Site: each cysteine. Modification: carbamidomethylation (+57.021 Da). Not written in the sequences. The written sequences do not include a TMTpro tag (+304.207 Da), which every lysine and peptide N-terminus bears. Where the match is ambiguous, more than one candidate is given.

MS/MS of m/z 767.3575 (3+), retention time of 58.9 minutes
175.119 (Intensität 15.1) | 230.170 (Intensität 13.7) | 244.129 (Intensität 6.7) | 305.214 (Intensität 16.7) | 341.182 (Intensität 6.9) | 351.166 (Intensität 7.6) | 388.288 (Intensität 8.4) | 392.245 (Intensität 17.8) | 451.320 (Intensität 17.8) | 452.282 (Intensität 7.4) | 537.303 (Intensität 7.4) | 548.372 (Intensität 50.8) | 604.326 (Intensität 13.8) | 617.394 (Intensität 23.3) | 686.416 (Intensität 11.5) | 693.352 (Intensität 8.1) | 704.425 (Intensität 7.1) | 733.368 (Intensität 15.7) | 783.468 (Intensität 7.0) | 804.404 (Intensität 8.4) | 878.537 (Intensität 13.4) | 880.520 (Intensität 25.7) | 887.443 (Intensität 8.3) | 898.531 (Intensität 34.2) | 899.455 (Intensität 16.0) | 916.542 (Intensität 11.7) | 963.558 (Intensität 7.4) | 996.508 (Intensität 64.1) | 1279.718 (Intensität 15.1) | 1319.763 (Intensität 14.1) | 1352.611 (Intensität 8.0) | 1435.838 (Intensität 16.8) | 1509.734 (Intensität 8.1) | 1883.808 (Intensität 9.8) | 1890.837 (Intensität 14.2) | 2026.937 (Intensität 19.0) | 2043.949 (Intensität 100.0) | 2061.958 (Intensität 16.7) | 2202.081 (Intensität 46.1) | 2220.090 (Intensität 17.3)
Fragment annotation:
175.119 → y1 +R
878.537 → y5
1509.734 → y10
452.282 → b1 +F
693.352 → b4-H3PO4
305.214 → intact tag
Shortlist:
  FGS[Phospho]DEEEEDKEAAR (confidence 80%)
Precursor neutral mass: 2299.051 Da

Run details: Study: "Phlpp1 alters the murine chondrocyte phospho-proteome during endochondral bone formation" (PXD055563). The sample was obtained from Mus musculus. Protease for the digest: trypsin. These spectra were measured on Orbitrap Fusion Lumos.